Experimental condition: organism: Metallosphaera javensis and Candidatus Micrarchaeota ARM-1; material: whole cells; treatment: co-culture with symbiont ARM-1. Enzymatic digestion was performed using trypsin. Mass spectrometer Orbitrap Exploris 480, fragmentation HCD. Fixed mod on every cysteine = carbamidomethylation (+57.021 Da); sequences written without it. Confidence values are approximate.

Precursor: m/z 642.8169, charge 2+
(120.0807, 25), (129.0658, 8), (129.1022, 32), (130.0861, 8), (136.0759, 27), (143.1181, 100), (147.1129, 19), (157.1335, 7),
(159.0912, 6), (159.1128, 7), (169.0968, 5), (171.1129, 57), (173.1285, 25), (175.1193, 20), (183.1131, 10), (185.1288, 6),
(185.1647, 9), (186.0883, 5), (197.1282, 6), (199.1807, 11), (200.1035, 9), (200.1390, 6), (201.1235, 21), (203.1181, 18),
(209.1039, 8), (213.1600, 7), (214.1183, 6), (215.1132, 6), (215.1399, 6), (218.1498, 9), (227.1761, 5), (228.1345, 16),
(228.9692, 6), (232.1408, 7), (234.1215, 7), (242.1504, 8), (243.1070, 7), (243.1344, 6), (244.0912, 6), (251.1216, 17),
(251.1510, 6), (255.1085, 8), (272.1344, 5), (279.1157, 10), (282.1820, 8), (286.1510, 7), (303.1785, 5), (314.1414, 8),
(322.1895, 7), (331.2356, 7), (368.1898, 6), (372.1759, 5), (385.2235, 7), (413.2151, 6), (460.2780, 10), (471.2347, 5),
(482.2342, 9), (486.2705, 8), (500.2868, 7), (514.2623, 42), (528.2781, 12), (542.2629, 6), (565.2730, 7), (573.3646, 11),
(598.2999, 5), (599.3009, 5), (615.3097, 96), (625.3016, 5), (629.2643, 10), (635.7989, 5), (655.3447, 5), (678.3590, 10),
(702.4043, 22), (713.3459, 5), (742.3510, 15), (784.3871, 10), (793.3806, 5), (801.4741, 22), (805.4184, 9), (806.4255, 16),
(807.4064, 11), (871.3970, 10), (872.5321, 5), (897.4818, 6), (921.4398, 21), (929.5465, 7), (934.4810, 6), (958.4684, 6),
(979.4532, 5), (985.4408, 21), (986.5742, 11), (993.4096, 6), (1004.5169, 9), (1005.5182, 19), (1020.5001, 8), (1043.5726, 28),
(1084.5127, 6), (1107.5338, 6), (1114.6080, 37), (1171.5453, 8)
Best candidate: LSVNELM(ox)SYGR
How sure: 0.99
Competing matches: none in contention
Molecular formula: C54H89N15O19S
Calculated monoisotopic mass: 1283.6180 Da
Mass error: +1.0 ppm
Explained intensity: 19%
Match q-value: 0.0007
Observed mass: 1283.619 Da
Matched peaks: Imm-Y at 136.0759, a2 at 173.1285, y1 at 175.1193, b2-H2O at 183.1131, b2 at 201.1235, y2-NH3 at 215.1132, y2 at 232.1408, b3-H2O at 282.1820, y4 at 482.2342, y5-CH4SO at 565.2730, y5 at 629.2643, y6-CH4SO at 678.3590, y6 at 742.3510, y7 at 871.3970, y8-CH4SO at 921.4398, y8 at 985.4408, y9 at 1084.5127, y10 at 1171.5453
Likely also present: AVAGGGAVEIEIAK [z=2] - y1 at 147.1129, b2 at 171.1129, y2 at 218.1498, b3 at 242.1504, y3 at 331.2356, b6 at 413.2151, y4 at 460.2780, y5 at 573.3646, y6 at 702.4043, y7 at 801.4741, y11 at 1043.5726, y12 at 1114.6080